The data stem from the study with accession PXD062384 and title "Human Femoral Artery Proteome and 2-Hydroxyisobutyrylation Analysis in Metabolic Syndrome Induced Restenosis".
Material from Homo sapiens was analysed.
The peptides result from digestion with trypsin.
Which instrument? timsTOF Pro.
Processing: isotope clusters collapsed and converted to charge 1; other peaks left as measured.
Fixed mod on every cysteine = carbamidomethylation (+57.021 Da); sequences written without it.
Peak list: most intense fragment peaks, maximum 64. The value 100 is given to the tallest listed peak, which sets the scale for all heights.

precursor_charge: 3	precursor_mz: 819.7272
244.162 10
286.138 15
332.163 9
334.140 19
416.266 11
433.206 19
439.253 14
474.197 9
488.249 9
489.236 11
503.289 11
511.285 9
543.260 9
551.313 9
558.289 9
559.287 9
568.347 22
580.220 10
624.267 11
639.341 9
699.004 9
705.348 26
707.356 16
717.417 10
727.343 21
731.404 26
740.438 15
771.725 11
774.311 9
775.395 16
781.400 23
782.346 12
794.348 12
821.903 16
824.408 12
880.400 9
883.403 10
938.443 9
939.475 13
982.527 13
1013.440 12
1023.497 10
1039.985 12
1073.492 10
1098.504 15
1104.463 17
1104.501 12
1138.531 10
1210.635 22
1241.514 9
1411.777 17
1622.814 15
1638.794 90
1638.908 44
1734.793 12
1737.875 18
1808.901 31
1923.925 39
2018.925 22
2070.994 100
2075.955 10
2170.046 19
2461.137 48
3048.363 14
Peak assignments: 2070.99 [y18+], 1638.79 [y14+], 1923.93 [y17+], 1808.90 [y16+], 731.40 [y6+], 568.35 [y5+], 2170.05 [y19+], 433.21 [AVFD internal], 334.14 [FDA internal], 1737.88 [y15+], 286.14 [DAV internal], 1098.50 [b20-H2O++], 244.16 [y2+], 488.25 [YPNL internal]
Possible peptides: {"ESAVFDAVMVCSGHHVYPNLPK": 0.90}
Mods: only the fixed ones
Formula: C109H165N29O32S2
Calculated mass: 2456.1617 Da
Source protein: Flavin-containing monooxygenase 3 (FMO3, P31513)
Location: 136-157
Protein's organism: Homo sapiens
Measured neutral mass: 2456.160 Da
Stretches of unproven order: E1-A3, M9-V16, P18-L20, P21-K22